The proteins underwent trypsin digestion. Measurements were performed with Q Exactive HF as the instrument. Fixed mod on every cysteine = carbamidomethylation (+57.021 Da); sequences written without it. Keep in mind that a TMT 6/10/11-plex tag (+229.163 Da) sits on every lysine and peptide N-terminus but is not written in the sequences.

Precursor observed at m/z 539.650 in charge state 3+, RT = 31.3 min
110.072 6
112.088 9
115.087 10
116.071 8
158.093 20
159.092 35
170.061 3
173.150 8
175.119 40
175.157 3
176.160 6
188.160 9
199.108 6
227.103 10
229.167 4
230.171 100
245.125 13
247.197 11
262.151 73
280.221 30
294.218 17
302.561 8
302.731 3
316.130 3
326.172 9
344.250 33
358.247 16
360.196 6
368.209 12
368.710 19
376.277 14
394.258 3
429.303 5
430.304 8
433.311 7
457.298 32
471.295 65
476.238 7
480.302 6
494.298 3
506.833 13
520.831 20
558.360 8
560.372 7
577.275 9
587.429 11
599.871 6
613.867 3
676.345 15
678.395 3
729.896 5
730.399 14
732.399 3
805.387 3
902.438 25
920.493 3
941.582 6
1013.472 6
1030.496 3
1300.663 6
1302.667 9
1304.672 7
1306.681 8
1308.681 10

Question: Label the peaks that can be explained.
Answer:
m/z 175.119: y1
m/z 262.151: y2
m/z 577.275: y4
m/z 676.345: y5
m/z 805.387: y6
m/z 902.438: y7
m/z 1030.496: y8
m/z 587.429: b1
m/z 294.218: b1^2
m/z 358.247: b2^2
m/z 941.582: b4
m/z 471.295: b4^2
m/z 520.831: b5^2
m/z 613.867: b6^2
m/z 678.395: b7^2
m/z 158.093: y1-17
m/z 245.125: y2-17
m/z 1013.472: y8-17
m/z 199.108: internal PE-28
m/z 227.103: internal PE
m/z 316.130: internal WE
m/z 326.172: internal PEV
m/z 112.088: imm(R-17)
m/z 159.092: imm(W)
m/z 230.171: intact tag

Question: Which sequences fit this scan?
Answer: KQPEVWESR (0.90)